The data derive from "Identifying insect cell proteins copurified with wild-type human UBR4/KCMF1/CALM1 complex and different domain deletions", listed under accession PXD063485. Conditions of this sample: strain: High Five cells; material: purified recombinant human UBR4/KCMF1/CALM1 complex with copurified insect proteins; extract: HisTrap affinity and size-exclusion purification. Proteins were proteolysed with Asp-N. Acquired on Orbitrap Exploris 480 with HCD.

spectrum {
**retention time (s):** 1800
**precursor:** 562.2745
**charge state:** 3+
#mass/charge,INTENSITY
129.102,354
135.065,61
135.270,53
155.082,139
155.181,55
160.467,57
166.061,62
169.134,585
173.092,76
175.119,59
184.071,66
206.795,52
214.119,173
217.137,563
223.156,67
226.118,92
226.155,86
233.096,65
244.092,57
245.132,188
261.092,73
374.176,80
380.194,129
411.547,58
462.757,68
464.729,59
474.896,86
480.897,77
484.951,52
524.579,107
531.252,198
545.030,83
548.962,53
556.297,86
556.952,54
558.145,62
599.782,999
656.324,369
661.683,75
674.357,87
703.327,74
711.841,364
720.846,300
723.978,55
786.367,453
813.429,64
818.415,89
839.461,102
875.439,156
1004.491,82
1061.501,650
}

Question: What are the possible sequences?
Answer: LMELHGEGGSGKRGEAG, probability 99%

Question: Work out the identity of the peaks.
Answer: 674.357 (y7) | 818.415 (y9) | 875.439 (y10) | 1061.501 (y12) | 531.252 (y12^2+) | 599.782 (y13^2+) | 656.324 (y14^2+) | 720.846 (y15^2+) | 480.897 (y15^3+) | 786.367 (y16^2+) | 524.579 (y16^3+) | 245.132 (b2) | 374.176 (b3) | 711.841 (y15-H2O^2+) | 217.137 (a2) | 233.096 (int. ME-CO) | 244.092 (int. GEG) | 261.092 (int. ME) | 380.194 (int. ELH)